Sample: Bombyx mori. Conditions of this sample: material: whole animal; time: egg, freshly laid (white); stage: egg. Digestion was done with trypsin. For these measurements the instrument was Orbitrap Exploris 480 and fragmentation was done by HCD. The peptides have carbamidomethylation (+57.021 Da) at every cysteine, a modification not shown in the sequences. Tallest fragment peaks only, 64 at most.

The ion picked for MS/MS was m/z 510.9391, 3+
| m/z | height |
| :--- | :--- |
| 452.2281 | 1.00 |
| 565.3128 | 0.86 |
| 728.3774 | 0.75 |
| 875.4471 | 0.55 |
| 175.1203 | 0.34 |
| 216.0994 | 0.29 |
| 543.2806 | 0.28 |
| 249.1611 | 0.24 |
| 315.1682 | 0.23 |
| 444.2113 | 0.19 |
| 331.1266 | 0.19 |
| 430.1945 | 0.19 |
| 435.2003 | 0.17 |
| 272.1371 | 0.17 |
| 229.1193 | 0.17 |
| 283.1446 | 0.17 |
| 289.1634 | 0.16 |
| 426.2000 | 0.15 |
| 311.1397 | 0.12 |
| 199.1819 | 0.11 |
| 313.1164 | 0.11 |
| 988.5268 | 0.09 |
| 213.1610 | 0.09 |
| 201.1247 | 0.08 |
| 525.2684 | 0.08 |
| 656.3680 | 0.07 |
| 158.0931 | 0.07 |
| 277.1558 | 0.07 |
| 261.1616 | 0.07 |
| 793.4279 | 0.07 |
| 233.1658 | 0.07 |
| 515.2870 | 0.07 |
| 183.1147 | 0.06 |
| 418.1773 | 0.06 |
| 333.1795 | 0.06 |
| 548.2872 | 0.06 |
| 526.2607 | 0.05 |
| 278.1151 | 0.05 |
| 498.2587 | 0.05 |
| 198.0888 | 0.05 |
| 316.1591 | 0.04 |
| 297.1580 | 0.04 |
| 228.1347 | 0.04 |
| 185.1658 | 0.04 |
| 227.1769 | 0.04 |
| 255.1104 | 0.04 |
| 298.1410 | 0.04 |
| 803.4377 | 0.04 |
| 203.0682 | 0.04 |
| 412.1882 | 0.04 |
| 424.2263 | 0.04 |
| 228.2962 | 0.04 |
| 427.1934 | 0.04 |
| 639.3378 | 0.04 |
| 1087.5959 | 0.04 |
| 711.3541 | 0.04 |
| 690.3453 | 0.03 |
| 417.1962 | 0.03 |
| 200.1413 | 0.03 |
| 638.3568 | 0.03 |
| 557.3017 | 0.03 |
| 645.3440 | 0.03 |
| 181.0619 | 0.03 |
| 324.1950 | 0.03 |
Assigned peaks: 175.1203 -> y1+; 289.1634 -> y2+; 452.2281 -> y3+; 565.3128 -> y4+; 728.3774 -> y5+; 875.4471 -> y6+; 988.5268 -> y7+; 1087.5959 -> y8+; 229.1193 -> b2+; 444.2113 -> b4+; 543.2806 -> b5+; 656.3680 -> b6+; 803.4377 -> b7+; 158.0931 -> y1-NH3+; 272.1371 -> y2-NH3+; 435.2003 -> y3-NH3+; 548.2872 -> y4-NH3+; 711.3541 -> y5-NH3+; 298.1410 -> b3-H2O+; 426.2000 -> b4-H2O+; 525.2684 -> b5-H2O+; 638.3568 -> b6-H2O+; 639.3378 -> b6-NH3+; 201.1247 -> a2+; 515.2870 -> a5+; 185.1658 -> internal-VL-CO; 198.0888 -> internal-SQ-H2O; 200.1413 -> internal-QV-CO; 203.0682 -> internal-DS; 213.1610 -> internal-VL; 216.0994 -> internal-SQ; 228.1347 -> internal-QV; 233.1658 -> internal-LF-CO; 249.1611 -> internal-YI-CO; 261.1616 -> internal-LF; 277.1558 -> internal-YI; 278.1151 -> internal-YN; 283.1446 -> internal-FY-CO; 297.1580 -> internal-SQV-H2O; 311.1397 -> internal-FY; 313.1164 -> internal-DSQ-H2O; 315.1682 -> internal-SQV; 331.1266 -> internal-DSQ; 424.2263 -> internal-LFY; 430.1945 -> internal-DSQV
Candidates:
#1 LDSQVLFYIYNR (very strong)
Modified residues: none
Chemical formula: C72H107N17O20
Calculated monoisotopic mass: 1529.7878 Da
Mass error: +5.0 ppm
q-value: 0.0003
Source protein: 30K protein 8 (100146102, H9J4M4)
Position in protein: 209-220
Organism: Bombyx mori
Observed mass: 1529.795 Da